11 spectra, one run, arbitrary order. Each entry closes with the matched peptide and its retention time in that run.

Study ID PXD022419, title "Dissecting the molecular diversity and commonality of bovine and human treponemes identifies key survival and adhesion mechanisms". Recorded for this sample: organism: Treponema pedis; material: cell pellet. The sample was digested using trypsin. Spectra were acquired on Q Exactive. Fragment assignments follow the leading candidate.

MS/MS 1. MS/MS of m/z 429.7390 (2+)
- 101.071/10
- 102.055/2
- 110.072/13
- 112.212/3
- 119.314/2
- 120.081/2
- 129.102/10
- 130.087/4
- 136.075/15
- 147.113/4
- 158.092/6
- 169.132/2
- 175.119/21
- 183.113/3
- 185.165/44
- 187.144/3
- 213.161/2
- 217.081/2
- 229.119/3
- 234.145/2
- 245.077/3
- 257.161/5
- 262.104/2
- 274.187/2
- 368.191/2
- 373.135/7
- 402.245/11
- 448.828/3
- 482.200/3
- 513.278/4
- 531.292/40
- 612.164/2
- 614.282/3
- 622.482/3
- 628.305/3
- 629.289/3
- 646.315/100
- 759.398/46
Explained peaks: 175.119 (y1) | 274.187 (y2) | 402.245 (y3) | 531.292 (y4) | 646.315 (y5) | 759.398 (y6) | 213.161 (b2) | 158.092 (y1-NH3) | 257.161 (y2-NH3) | 513.278 (y4-H2O) | 628.305 (y5-H2O) | 629.289 (y5-NH3) | 185.165 (a2) | 217.081 (internal DE-CO) | 229.119 (internal LD) | 245.077 (internal DE) | 373.135 (internal DEQ) | 101.071 (immonium Q) | 102.055 (immonium E)
Candidate: VLDEQVR
Probability correct: 99%
tR = 23.0 min

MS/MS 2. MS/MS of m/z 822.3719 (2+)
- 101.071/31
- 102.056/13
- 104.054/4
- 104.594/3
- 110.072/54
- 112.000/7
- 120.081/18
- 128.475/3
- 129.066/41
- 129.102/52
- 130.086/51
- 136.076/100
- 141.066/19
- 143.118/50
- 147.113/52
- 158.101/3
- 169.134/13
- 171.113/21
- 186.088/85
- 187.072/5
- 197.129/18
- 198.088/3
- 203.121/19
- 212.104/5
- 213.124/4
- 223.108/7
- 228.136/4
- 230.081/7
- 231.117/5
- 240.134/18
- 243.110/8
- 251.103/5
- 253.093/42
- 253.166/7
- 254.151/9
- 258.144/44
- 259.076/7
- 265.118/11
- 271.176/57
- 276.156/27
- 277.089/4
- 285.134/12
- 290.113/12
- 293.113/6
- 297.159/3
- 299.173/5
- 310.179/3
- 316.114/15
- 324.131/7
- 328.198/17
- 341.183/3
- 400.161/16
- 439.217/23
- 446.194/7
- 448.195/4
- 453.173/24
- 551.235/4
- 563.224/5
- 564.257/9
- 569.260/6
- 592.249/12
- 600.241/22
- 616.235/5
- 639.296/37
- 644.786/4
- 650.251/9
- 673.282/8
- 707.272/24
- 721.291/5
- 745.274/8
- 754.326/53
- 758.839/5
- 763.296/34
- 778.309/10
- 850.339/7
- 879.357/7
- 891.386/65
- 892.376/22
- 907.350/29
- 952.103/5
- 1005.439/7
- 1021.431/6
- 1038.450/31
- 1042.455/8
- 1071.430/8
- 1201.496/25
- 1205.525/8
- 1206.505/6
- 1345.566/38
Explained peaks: 147.113 (y1) | 276.156 (y2) | 439.217 (y3) | 639.296 (y5) | 754.326 (y6) | 891.386 (y7) | 446.194 (y7++) | 1038.450 (y8) | 1201.496 (y9) | 644.786 (y10++) | 1345.566 (y11) | 673.282 (y11++) | 129.066 (b2) | 186.088 (b3) | 299.173 (b4) | 1005.439 (b10) | 1205.525 (b12) | 129.102 (y1-H2O) | 130.086 (y1-NH3) | 258.144 (y2-H2O) | 551.235 (y4-NH3) | 1021.431 (y8-NH3) | 592.249 (y9-H2O++) | 101.071 (a2) | 271.176 (a4) | 143.118 (internal GL-CO) | 171.113 (internal GL) | 187.072 (internal DA) | 223.108 (internal SY-CO) | 228.136 (internal GLG) | 251.103 (internal SY) | 253.093 (internal HD) | 265.118 (internal EY-CO) | 285.134 (internal FH) | 293.113 (internal EY) | 316.114 (internal DAE) | 324.131 (internal HDA) | 400.161 (internal FHD) | 448.195 (internal YFH) | 453.173 (internal HDAE) | 563.224 (internal YFHD) | 102.056 (immonium E) | 110.072 (immonium H) | 120.081 (immonium F) | 136.076 (immonium Y)
Candidate: GAGLGSYFHDAEYEK
Probability correct: 99%
tR = 43.8 min

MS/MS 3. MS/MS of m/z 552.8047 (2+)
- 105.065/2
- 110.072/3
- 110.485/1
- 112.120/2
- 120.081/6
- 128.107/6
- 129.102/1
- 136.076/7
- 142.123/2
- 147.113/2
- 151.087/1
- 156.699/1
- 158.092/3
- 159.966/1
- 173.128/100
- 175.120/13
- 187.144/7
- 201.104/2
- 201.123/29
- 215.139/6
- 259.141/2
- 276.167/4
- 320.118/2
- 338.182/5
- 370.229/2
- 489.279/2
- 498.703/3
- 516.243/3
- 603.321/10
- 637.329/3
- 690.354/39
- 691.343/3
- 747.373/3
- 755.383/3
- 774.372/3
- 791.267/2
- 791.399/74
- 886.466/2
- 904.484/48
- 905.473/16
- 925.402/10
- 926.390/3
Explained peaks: 175.120 (y1) | 276.167 (y2) | 489.279 (y4) | 603.321 (y5) | 690.354 (y6) | 791.399 (y7) | 904.484 (y8) | 201.123 (b2) | 158.092 (y1-NH3) | 259.141 (y2-NH3) | 774.372 (y7-NH3) | 886.466 (y8-H2O) | 173.128 (a2) | 187.144 (internal IT-CO) | 215.139 (internal IT)
Candidate: SIITSNNVTR
Probability correct: 99%
tR = 27.5 min

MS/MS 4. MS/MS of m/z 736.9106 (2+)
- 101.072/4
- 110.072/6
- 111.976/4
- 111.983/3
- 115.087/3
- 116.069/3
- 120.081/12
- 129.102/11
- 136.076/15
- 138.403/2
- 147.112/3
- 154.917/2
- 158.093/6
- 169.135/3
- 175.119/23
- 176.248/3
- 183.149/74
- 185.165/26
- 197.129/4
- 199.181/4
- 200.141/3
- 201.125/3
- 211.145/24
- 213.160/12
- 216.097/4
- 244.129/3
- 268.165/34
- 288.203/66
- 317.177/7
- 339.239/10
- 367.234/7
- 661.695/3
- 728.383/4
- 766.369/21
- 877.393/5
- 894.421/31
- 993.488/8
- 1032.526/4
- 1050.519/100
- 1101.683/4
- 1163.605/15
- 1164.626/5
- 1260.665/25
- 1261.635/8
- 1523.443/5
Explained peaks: 175.119 (y1) | 288.203 (y2) | 766.369 (y6) | 894.421 (y7) | 993.488 (y8) | 1050.519 (y9) | 1163.605 (y10) | 1260.665 (y11) | 213.160 (b2) | 158.093 (y1-NH3) | 877.393 (y7-NH3) | 1032.526 (y9-H2O) | 185.165 (a2) | 728.383 (precursor-NH3++) | 169.135 (internal VP-CO) | 183.149 (internal PI-CO) | 197.129 (internal VP) | 211.145 (internal PI) | 216.097 (internal QS) | 268.165 (internal PIG) | 367.234 (internal VPIG) | 101.072 (immonium Q) | 120.081 (immonium F)
Candidate: IVPIGVQSFEDLR
Probability correct: 99%
tR = 57.5 min

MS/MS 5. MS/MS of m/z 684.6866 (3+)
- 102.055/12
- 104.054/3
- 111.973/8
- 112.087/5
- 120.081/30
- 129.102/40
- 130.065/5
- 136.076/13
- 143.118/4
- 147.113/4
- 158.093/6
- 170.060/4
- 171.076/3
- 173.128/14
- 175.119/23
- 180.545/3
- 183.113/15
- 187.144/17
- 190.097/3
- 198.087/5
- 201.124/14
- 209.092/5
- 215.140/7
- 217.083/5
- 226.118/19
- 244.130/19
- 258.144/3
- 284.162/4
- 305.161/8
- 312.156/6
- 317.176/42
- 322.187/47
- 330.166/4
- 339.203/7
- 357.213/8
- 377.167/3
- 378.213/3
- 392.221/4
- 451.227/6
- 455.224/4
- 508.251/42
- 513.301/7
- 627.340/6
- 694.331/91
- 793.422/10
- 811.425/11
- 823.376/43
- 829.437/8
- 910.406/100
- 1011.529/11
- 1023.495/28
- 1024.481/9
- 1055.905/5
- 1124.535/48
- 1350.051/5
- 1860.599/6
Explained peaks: 175.119 (y1) | 322.187 (y2) | 451.227 (y3) | 226.118 (y3++) | 508.251 (y4) | 694.331 (y5) | 823.376 (y6) | 910.406 (y7) | 1023.495 (y8) | 1124.535 (y9) | 244.130 (b2) | 357.213 (b3) | 513.301 (b5) | 627.340 (b6) | 829.437 (b8) | 158.093 (y1-NH3) | 305.161 (y2-NH3) | 339.203 (b3-H2O) | 811.425 (b8-H2O) | 173.128 (internal TV-CO) | 183.113 (internal TV-H2O) | 187.144 (internal TL-CO) | 201.124 (internal TV) | 215.140 (internal TL) | 217.083 (internal SE) | 312.156 (internal LSE-H2O) | 330.166 (internal LSE) | 102.055 (immonium E) | 112.087 (immonium R-NH3) | 120.081 (immonium F)
Candidate: DKIGVNTTVTLSEWGEFR
Probability correct: 99%
tR = 56.1 min

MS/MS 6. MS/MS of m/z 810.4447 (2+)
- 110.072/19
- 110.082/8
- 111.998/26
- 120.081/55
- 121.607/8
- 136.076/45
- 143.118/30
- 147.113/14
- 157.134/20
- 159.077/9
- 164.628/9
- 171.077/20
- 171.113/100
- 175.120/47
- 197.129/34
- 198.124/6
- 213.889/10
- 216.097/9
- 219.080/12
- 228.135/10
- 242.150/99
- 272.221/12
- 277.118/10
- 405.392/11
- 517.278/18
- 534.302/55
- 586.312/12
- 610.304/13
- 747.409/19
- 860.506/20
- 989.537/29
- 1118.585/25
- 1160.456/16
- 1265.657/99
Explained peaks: 175.120 (y1) | 534.302 (y4) | 747.409 (y6) | 860.506 (y7) | 989.537 (y8) | 1118.585 (y9) | 1265.657 (y10) | 171.113 (b2) | 242.150 (b3) | 517.278 (y4-NH3) | 143.118 (a2) | 197.129 (internal VP) | 228.135 (internal LN) | 277.118 (internal FE) | 120.081 (immonium F) | 136.076 (immonium Y)
Candidate: VAAIFEELNVPYVR
Probability correct: 99%
tR = 63.6 min

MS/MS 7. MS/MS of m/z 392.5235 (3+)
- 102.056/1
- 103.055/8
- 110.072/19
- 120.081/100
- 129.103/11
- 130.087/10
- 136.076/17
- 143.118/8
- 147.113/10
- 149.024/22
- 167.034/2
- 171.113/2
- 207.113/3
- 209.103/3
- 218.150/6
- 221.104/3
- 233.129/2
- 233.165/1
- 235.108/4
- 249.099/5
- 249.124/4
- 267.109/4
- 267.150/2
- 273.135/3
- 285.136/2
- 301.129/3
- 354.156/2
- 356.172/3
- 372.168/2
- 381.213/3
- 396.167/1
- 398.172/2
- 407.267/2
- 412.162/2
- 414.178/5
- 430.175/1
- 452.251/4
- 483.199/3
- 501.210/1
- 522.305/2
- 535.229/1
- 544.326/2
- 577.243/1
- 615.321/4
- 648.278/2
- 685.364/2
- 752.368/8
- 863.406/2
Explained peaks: 147.113 (y1) | 218.150 (y2) | 381.213 (y3) | 452.251 (y4) | 615.321 (y5) | 752.368 (y6) | 398.172 (b6++) | 129.103 (y1-H2O) | 130.087 (y1-NH3) | 863.406 (y7-H2O) | 267.150 (a2) | 207.113 (internal YA-CO) | 235.108 (internal YA) | 249.099 (internal EH-H2O) | 267.109 (internal EH) | 273.135 (internal HY-CO) | 301.129 (internal HY) | 372.168 (internal HYA) | 396.167 (internal FEH-H2O) | 412.162 (internal EHY-H2O) | 414.178 (internal FEH) | 430.175 (internal EHY) | 501.210 (internal EHYA) | 535.229 (internal HYAY) | 577.243 (internal FEHY) | 102.056 (immonium E) | 110.072 (immonium H) | 120.081 (immonium F) | 136.076 (immonium Y)
Candidate: FFEHYAYAK
Probability correct: 99%
tR = 36.8 min

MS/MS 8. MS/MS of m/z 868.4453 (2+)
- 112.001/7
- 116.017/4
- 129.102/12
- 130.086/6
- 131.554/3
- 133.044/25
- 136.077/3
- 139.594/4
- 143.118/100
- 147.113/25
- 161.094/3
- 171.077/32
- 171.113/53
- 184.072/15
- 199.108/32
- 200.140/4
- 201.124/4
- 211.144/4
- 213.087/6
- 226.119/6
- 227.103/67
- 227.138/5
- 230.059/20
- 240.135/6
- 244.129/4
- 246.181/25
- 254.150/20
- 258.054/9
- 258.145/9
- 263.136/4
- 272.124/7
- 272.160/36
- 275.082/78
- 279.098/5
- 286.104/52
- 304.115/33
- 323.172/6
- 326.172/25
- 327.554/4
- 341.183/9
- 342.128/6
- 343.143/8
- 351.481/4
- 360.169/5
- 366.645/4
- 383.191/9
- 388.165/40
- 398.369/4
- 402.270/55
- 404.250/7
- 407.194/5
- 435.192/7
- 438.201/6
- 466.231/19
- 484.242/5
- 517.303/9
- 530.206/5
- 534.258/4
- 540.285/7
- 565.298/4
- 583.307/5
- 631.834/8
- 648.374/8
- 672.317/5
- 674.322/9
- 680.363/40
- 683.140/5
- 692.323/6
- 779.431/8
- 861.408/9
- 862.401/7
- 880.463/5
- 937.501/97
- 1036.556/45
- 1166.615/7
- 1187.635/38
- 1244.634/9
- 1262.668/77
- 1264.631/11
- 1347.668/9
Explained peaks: 147.113 (y1) | 246.181 (y2) | 402.270 (y4) | 517.303 (y5) | 680.363 (y6) | 779.431 (y7) | 880.463 (y8) | 937.501 (y9) | 1036.556 (y10) | 583.307 (y11++) | 1262.668 (y12) | 631.834 (y12++) | 171.113 (b2) | 272.160 (b3) | 129.102 (y1-H2O) | 130.086 (y1-NH3) | 1244.634 (y12-H2O) | 254.150 (b3-H2O) | 341.183 (b4-H2O) | 143.118 (a2) | 199.108 (internal PE-CO) | 201.124 (internal TV) | 213.087 (internal DP) | 227.103 (internal PE) | 240.135 (internal VGT-H2O) | 258.145 (internal VGT) | 272.124 (internal DGV) | 279.098 (internal YD) | 286.104 (internal TSD-H2O) | 304.115 (internal TSD) | 326.172 (internal PEV) | 342.128 (internal DPE) | 383.191 (internal PEVG) | 484.242 (internal PEVGT) | 136.077 (immonium Y)
Candidate: GITSDPEVGTVYDGVVK
Probability correct: 99%
tR = 46.4 min

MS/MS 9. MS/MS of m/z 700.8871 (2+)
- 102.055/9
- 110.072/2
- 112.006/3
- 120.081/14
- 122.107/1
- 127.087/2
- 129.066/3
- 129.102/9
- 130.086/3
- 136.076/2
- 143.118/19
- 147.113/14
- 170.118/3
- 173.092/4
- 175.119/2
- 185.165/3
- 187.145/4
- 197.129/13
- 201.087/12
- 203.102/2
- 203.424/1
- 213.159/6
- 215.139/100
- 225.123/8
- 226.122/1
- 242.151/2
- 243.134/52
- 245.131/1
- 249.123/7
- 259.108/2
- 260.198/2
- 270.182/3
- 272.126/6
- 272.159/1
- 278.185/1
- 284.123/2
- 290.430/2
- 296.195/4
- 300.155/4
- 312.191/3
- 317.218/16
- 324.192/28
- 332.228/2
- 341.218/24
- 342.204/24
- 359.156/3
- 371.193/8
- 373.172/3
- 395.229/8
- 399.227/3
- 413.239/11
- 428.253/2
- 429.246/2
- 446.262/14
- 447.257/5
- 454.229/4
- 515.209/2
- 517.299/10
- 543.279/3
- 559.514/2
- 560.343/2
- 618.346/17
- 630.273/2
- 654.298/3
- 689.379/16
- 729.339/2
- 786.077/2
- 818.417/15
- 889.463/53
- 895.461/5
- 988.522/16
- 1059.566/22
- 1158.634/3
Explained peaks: 147.113 (y1) | 260.198 (y2) | 317.218 (y3) | 446.262 (y4) | 517.299 (y5) | 618.346 (y6) | 689.379 (y7) | 818.417 (y8) | 889.463 (y9) | 988.522 (y10) | 1059.566 (y11) | 1158.634 (y12) | 243.134 (b2) | 342.204 (b3) | 413.239 (b4) | 129.102 (y1-H2O) | 130.086 (y1-NH3) | 428.253 (y4-H2O) | 225.123 (b2-H2O) | 324.192 (b3-H2O) | 395.229 (b4-H2O) | 102.055 (a1) | 215.139 (a2) | 173.092 (internal AT) | 185.165 (internal IV-CO) | 201.087 (internal AE) | 213.159 (internal IV) | 242.151 (internal AVA) | 270.182 (internal VAV) | 272.126 (internal AEA) | 300.155 (internal VAE) | 341.218 (internal VAVA) | 359.156 (internal TAEG) | 371.193 (internal AVAE) | 373.172 (internal AEAT)
Candidate: EIVAVAEATAEGIK
Probability correct: 99%
tR = 47.6 min

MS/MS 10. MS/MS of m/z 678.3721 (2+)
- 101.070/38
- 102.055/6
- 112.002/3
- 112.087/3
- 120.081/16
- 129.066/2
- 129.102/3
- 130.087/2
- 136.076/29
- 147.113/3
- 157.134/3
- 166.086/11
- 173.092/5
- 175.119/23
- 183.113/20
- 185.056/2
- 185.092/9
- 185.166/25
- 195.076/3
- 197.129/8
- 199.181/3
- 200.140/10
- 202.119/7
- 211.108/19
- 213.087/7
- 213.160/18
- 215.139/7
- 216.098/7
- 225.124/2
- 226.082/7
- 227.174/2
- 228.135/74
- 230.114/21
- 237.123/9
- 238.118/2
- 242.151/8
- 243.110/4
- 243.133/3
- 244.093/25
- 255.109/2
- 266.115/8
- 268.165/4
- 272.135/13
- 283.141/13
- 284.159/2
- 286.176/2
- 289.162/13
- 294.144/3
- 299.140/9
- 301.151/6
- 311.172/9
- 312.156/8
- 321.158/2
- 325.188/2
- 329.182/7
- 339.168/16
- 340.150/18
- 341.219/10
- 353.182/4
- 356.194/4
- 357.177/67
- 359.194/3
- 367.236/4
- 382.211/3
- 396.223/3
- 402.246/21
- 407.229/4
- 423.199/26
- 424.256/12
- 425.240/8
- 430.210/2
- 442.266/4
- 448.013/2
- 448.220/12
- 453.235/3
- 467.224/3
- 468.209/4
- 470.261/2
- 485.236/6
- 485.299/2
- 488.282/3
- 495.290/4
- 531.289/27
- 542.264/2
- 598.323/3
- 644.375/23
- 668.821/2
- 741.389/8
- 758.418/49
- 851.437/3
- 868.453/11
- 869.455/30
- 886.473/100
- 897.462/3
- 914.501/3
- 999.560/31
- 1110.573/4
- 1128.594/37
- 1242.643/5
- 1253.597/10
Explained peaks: 175.119 (y1) | 289.162 (y2) | 402.246 (y3) | 531.289 (y4) | 644.375 (y5) | 758.418 (y6) | 886.473 (y7) | 999.560 (y8) | 1128.594 (y9) | 1242.643 (y10) | 228.135 (b2) | 357.177 (b3) | 470.261 (b4) | 598.323 (b5) | 272.135 (y2-NH3) | 741.389 (y6-NH3) | 869.455 (y7-NH3) | 211.108 (b2-NH3) | 339.168 (b3-H2O) | 340.150 (b3-NH3) | 453.235 (b4-NH3) | 200.140 (a2) | 329.182 (a3) | 442.266 (a4) | 215.139 (internal EI-CO) | 216.098 (internal NE-CO) | 225.124 (internal EI-H2O) | 226.082 (internal NE-H2O) | 242.151 (internal IQ) | 243.110 (internal QN) | 243.133 (internal EI) | 244.093 (internal NE) | 356.194 (internal IQN) | 485.236 (internal NEIQ) | 101.070 (immonium Q) | 102.055 (immonium E) | 112.087 (immonium R-NH3)
Candidate: LNEIQNLEINR
Probability correct: 99%
tR = 41.2 min

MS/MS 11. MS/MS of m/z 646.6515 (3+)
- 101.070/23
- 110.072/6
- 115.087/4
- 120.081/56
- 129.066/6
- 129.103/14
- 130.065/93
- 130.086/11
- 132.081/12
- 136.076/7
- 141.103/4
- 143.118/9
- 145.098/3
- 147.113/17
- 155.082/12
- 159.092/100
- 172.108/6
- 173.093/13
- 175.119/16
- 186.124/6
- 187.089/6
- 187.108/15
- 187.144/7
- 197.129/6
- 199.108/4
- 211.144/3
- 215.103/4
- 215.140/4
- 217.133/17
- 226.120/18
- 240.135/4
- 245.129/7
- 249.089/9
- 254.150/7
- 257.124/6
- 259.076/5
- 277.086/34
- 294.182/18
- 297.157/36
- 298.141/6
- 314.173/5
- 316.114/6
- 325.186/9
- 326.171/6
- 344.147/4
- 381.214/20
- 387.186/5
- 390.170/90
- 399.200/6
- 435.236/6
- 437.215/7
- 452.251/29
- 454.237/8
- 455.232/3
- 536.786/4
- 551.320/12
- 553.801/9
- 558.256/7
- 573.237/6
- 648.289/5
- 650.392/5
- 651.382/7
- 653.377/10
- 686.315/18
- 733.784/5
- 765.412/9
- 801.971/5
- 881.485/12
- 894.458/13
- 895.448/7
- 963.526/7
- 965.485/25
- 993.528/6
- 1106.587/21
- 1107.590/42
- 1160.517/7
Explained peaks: 147.113 (y1) | 294.182 (y2) | 381.214 (y3) | 452.251 (y4) | 551.320 (y5) | 650.392 (y6) | 765.412 (y7) | 894.458 (y8) | 965.485 (y9) | 277.086 (b2) | 390.170 (b3) | 558.256 (b5) | 686.315 (b6) | 129.103 (y1-H2O) | 130.086 (y1-NH3) | 259.076 (b2-H2O) | 326.171 (b3-CH4SO) | 249.089 (a2) | 145.098 (internal TA-CO) | 155.082 (internal TA-H2O) | 173.093 (internal TA) | 187.108 (internal DV-CO) | 211.144 (internal IP) | 215.103 (internal DV) | 297.157 (internal PAQ) | 314.173 (internal DVV) | 316.114 (internal AED) | 344.147 (internal EDV) | 101.070 (immonium Q) | 120.081 (immonium F) | 159.092 (immonium W)
Candidate: M[+15.9949]EIPAQWTAEDVVASFK
Probability correct: 99%
tR = 62.9 min